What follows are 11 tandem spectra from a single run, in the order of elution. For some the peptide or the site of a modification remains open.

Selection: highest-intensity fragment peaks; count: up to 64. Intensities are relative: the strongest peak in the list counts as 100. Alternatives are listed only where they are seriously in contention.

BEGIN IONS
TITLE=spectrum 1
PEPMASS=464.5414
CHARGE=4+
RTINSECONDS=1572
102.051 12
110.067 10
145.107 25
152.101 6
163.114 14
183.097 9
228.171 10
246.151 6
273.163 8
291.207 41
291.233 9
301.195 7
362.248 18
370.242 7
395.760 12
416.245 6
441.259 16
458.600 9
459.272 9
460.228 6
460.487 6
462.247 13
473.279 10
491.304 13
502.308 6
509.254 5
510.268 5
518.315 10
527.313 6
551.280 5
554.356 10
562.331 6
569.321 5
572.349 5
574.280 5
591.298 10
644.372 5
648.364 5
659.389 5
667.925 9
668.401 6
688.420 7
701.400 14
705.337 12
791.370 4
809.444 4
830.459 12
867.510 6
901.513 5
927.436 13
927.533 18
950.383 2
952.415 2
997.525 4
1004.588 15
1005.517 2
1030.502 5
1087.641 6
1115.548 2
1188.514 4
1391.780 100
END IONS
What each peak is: none
Hits: no reliable match

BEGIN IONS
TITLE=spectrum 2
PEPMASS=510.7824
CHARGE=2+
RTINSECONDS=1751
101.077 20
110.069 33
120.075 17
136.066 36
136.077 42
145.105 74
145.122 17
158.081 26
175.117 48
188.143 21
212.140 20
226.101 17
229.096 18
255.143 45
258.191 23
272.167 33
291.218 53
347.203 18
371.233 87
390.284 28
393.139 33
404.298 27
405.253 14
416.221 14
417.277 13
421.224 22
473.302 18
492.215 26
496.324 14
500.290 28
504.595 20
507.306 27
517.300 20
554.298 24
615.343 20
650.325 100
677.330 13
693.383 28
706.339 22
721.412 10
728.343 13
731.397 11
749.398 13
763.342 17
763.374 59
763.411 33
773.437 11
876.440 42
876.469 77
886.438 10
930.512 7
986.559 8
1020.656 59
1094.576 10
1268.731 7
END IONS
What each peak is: immonium Y at 136.077, y1 at 175.117, y2-NH3 at 255.143, b1 at 258.191, y2 at 272.167, y3 at 371.233, internal-GGYD at 393.139, b5 at 650.325, y6 at 706.339, b6-H2O at 731.397, b6 at 749.398, y7 at 763.374
Hits:
1. [iTRAQ4plex]-IGGYDVPR (confidence 0.65)

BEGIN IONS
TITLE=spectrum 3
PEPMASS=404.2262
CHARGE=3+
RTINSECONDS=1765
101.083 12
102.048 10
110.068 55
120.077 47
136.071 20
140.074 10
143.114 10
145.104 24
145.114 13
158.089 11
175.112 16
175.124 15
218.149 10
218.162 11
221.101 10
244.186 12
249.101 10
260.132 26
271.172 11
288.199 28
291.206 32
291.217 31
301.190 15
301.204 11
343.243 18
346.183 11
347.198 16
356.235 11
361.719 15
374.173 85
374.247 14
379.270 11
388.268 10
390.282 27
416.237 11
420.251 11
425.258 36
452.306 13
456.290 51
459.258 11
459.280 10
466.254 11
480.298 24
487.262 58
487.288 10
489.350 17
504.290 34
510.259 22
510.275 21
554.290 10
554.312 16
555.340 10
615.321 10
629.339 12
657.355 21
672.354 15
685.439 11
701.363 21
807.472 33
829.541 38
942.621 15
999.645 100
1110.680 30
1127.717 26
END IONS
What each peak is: none
Hits: no reliable match

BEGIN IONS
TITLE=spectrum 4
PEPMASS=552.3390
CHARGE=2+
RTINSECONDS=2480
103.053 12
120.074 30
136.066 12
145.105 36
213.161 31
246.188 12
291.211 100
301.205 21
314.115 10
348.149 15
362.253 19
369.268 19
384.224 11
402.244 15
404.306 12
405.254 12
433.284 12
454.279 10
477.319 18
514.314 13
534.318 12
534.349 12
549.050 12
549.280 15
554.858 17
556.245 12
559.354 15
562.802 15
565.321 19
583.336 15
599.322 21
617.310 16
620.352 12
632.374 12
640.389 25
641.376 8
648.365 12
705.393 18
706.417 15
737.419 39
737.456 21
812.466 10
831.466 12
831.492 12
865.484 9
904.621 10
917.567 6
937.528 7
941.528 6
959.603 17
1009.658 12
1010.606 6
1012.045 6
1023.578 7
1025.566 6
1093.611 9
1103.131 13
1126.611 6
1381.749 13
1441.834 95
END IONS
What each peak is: none
Hits: unassigned

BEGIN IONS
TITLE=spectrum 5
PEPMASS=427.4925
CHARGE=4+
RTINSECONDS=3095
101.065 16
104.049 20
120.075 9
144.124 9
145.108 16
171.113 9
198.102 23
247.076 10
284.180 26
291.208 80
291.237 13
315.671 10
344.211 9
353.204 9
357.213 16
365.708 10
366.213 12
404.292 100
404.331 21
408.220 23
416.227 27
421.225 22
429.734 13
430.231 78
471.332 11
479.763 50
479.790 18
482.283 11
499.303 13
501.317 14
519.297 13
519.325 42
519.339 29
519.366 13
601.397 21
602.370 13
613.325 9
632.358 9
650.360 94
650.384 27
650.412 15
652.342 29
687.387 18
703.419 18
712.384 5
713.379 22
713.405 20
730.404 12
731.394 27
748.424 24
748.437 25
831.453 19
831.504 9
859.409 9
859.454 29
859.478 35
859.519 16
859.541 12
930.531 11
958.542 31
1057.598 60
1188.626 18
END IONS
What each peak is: cleaved tag at 145.108, internal-MD at 247.076, y1 at 291.208, b4 2+ at 315.671, y5-H2O 2+ at 366.213, y2 at 404.292, b6-H2O 2+ at 421.225, b6 2+ at 430.231, b7 2+ at 479.763, b3-NH3 at 482.283, b3 at 499.303, y3-H2O at 501.317, y3 at 519.325, b4-NH3 at 613.325, y4-H2O at 632.358, y4 at 650.360, b10 2+ at 652.342, b5-H2O at 713.379, b5 at 731.394, a6 at 831.453, b6 at 859.454, a7 at 930.531, b7 at 958.542, b8 at 1057.598, b9 at 1188.626
Hits:
1. [iTRAQ4plex]-RPTMTQVVMDLK[iTRAQ4plex] (confidence 0.99)
Theoretical neutral mass: 1705.9463 Da | Explained intensity: 57%

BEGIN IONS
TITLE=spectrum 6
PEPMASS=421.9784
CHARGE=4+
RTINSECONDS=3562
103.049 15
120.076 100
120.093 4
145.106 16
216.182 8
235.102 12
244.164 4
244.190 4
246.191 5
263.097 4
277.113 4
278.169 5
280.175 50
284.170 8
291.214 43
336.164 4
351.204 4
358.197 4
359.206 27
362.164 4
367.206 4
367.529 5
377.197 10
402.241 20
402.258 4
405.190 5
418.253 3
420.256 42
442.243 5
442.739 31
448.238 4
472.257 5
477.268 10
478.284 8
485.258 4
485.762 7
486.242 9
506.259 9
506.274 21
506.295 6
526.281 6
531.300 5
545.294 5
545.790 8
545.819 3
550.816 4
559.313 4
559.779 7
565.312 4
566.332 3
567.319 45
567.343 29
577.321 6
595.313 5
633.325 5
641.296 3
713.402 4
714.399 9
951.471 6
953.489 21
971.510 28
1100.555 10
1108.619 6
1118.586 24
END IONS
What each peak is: y3 2+ at 284.170, y1 at 291.214, y2-H2O at 402.241, b2-H2O at 405.190, y2 at 420.256, y3 at 567.319, b7 2+ at 633.325, y4 at 714.399, b5-H2O at 953.489, b5 at 971.510, b6-H2O at 1100.555, b6 at 1118.586
Hits:
1. [iTRAQ4plex]-DYFK[iTRAQ4plex]EFFEK[iTRAQ4plex] (confidence 0.55)

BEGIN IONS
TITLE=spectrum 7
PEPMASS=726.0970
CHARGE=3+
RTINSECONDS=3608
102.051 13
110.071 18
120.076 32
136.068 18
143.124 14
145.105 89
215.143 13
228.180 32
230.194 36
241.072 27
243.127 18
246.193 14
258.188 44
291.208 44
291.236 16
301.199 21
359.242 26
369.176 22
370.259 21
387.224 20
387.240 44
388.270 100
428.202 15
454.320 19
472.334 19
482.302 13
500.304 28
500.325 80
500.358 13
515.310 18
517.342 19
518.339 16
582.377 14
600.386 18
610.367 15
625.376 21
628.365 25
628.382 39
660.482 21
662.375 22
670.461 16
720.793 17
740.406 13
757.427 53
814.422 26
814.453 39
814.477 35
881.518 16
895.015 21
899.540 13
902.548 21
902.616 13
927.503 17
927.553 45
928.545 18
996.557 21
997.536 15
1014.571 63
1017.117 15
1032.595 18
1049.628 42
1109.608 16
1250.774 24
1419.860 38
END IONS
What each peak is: a2 at 359.242, y2-H2O at 370.259, b2 at 387.240, y2 at 388.270, a3 at 472.334, b3 at 500.325, internal-NQK[iTRAQ4plex] at 515.310, a4 at 600.386, b4-H2O at 610.367, y8 2+ at 625.376, b4 at 628.382, internal-FNQK[iTRAQ4plex] at 662.375, b5-NH3 at 740.406, b5 at 757.427, b6 at 814.453, b13 2+ at 895.015, b8-H2O at 996.557, b8-NH3 at 997.536, b8 at 1014.571, y6 at 1049.628, y10 at 1419.860
Hits:
1. [iTRAQ4plex]-LELQEGISIFNQK[iTRAQ4plex]PK[iTRAQ4plex] (confidence 0.99)
Theoretical neutral mass: 2175.2629 Da | Explained intensity: 43%

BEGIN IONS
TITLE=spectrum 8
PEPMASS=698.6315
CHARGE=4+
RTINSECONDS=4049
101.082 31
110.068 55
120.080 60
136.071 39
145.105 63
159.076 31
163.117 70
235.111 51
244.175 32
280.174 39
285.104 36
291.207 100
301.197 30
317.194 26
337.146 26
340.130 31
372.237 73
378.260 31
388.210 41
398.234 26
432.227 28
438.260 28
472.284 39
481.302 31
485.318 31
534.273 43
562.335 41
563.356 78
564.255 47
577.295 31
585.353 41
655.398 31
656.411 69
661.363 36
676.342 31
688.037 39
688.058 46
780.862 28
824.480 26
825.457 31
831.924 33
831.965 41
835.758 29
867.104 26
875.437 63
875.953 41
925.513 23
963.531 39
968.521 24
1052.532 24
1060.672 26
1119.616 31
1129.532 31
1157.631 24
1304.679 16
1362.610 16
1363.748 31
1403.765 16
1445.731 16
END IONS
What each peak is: b1 at 244.175, b3 at 472.284, b5 at 656.411, y14 2+ at 831.924, y15 2+ at 875.437, y8 at 963.531, y9 at 1119.616, y11-NH3 at 1304.679
Hits:
1. [iTRAQ4plex]-VVELALSSVSQNVSDRPNMPHIVR (confidence 0.90)
Theoretical neutral mass: 2790.4932 Da | Explained intensity: 15%

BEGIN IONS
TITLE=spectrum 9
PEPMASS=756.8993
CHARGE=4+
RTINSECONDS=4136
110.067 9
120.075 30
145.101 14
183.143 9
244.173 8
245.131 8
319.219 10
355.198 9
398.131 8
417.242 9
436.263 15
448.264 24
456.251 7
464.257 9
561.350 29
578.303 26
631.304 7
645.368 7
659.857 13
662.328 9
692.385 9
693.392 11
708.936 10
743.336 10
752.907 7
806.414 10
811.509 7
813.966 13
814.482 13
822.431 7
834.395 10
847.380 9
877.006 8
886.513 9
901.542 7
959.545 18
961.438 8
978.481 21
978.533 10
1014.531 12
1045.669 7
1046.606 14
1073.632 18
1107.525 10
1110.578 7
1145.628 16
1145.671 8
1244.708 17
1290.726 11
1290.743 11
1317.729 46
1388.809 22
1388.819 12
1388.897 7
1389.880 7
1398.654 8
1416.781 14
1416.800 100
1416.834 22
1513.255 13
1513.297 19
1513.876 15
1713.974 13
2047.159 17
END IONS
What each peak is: none
Hits: no confident match

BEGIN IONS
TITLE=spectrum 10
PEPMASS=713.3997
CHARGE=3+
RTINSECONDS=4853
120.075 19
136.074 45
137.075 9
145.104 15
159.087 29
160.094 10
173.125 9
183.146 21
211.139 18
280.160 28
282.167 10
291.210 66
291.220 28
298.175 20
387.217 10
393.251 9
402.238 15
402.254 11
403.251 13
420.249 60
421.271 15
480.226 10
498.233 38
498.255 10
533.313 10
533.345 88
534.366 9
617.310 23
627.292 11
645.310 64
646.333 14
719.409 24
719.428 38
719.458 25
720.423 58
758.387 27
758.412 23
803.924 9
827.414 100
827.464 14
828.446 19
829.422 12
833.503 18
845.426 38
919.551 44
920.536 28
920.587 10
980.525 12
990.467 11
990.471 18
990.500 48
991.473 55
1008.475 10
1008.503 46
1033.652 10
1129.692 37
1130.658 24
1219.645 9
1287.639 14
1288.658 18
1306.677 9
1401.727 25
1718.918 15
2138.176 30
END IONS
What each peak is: y1 at 291.210, y2-H2O at 402.254, y2 at 420.249, y3 at 533.345, b5 at 919.551, y9 at 1219.645, b12 at 1718.918, precursor at 2138.176
Hits:
1. [iTRAQ4plex]-QVK[iTRAQ4plex]QFLETMPDLEK[iTRAQ4plex] (confidence 0.40)

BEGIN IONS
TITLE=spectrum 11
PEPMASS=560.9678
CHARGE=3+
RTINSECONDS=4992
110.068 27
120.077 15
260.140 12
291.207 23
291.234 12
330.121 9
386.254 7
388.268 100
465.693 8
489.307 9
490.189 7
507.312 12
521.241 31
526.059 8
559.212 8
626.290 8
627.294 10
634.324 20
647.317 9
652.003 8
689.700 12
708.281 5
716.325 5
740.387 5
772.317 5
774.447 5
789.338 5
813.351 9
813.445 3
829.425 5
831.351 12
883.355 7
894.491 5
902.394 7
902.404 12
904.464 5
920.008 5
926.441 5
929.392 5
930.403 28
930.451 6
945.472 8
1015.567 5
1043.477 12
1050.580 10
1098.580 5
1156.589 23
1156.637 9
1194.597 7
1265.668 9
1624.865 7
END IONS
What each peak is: none
Hits: no confident match

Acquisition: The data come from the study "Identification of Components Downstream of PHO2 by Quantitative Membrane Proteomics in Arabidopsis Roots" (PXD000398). Sample: Arabidopsis thaliana. The study searched for proteins downstream of the ubiquitin-conjugating enzyme PHO2 in Arabidopsis roots. It used iTRAQ-labelled quantitative membrane proteomics, comparing wild type and the pho2 mutant under two phosphate growth conditions, with SCX-fractionated replicate sets. Conditions of this sample: material: root; fraction: SCX fraction 48. Protease used: trypsin. Measured on TripleTOF 5600.